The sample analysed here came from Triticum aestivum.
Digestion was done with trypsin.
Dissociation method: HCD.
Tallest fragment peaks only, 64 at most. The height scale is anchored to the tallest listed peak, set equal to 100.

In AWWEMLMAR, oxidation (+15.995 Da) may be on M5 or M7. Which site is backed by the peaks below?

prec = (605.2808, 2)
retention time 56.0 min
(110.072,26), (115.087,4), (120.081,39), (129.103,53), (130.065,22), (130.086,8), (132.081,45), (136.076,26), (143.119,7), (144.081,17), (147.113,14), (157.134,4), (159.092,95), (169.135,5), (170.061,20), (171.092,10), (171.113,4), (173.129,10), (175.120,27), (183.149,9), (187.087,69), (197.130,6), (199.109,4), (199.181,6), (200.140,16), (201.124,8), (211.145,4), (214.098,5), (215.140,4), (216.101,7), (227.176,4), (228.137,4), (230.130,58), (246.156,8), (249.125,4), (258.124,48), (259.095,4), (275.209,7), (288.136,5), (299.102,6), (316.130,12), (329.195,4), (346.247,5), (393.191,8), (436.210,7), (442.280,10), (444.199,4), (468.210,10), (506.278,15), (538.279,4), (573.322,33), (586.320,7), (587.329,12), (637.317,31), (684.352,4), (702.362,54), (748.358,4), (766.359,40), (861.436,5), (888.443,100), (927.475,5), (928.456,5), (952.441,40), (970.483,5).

There is a fit between y3 at 393.191 and y4 at 506.278 and M7, and none between y3 at 393.191 and y4 at 506.278 and M5. The site turns out to be M7: AWWEMLM(+15.99)AR.

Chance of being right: 0.99
Peak annotations: {"y7-CH4SO": 888.443, "imm(W)": 159.092, "a2": 230.130, "y6-CH4SO": 702.362, "b2": 258.124, "y7": 952.441, "y6": 766.359, "y5-CH4SO": 573.322, "y5": 637.317, "y1": 175.120, "y4": 506.278, "y4-CH4SO": 442.280, "y7-NH3++": 468.210, "y2": 246.156, "y3": 393.191, "y3-CH4SO": 329.195, "y6-H2O": 748.358, "b3": 444.199}